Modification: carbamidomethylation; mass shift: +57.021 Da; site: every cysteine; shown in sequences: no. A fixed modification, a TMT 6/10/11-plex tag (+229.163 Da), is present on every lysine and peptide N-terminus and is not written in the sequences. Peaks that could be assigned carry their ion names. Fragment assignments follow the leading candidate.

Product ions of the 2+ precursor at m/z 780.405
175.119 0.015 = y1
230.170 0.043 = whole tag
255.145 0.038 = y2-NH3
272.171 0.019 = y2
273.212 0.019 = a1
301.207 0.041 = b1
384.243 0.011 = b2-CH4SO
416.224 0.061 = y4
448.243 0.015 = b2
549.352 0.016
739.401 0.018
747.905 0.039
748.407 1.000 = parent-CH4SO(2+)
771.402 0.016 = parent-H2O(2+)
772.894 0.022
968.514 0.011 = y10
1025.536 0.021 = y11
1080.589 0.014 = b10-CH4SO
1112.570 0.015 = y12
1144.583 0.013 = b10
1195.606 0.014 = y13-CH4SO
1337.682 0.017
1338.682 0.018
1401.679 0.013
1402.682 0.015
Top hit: AM(+15.99)SGPGVVAEGSPR
Estimated probability: 99%
Explained intensity: 90%; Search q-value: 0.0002

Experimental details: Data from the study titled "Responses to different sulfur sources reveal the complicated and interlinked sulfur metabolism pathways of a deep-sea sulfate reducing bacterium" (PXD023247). Organism of origin: Oceanidesulfovibrio marinus. Sample conditions: run type: fraction series; strain: CS1; material: cells. Peptides were produced with trypsin as the protease. Spectra from Q Exactive Plus, fragmentation method HCD.